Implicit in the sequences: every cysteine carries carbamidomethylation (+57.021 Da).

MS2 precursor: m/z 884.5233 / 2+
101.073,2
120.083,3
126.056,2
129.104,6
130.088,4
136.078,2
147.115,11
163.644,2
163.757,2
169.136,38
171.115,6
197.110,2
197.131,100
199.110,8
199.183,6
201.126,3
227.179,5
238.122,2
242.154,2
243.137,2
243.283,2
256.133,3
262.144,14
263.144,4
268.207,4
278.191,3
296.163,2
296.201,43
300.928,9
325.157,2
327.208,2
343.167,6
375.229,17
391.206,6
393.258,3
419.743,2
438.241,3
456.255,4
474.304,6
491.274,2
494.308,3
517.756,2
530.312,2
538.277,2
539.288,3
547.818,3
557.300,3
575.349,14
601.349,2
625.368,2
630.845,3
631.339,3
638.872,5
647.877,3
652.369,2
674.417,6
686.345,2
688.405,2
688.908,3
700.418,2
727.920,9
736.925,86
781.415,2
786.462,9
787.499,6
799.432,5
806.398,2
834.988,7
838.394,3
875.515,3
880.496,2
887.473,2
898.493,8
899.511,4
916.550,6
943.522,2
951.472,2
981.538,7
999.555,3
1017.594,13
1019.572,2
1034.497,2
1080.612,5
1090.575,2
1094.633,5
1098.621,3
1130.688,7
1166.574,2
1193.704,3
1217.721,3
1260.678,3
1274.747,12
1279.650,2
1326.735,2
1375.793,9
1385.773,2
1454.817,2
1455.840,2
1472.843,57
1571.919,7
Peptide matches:
1. VPVPTGSLTELVTVLDK (near certain)
Modifications: none
Chemical formula: C80H138N18O26
Theoretical neutral mass: 1767.0030 Da
Backbone bonds with an ion: 16 of 16
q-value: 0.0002
Observed mass: 1767.032 Da
Residues whose order the peaks leave open: none
Matched peaks: 129.104 y1-H2O, 130.088 y1-NH3, 147.115 y1, 169.136 a2, 171.115 int. PT-CO, 197.131 b2, 199.110 int. PT, 201.126 int. SL, 238.122 int. PTG-H2O, 243.137 int. EL, 256.133 int. PTG, 262.144 y2, 268.207 a3, 278.191 b3-H2O, 296.201 b3, 343.167 int. PTGS, 375.229 y3, 393.258 b4, 456.255 int. PTGSL, 474.304 y4, 494.308 b5, 539.288 int. PVPTGS, 557.300 int. PTGSLT, 575.349 y5, 674.417 y6, 688.405 y13 2+, 688.908 y13 2+ iso1, 727.920 y14-H2O 2+, 736.925 y14 2+, 786.462 y15 2+, 787.499 y7, 834.988 y16 2+, 875.515 prec-H2O 2+, 916.550 y8, 981.538 b10, 1017.594 y9, 1094.633 b11, 1130.688 y10, 1193.704 b12, 1217.721 y11, 1274.747 y12, 1375.793 y13, 1472.843 y14, 1571.919 y15

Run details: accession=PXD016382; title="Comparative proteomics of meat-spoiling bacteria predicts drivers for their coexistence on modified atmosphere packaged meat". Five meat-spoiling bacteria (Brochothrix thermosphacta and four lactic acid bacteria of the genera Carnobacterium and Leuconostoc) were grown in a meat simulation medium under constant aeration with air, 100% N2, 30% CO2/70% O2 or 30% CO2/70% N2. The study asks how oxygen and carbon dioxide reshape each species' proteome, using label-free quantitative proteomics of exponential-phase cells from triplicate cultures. Experimental condition: material: bacterial cells; medium: meat simulation medium; time: exponential growth phase. Protease used: trypsin. Spectra were acquired by HCD fragmentation; the instrument was Q Exactive HF-X.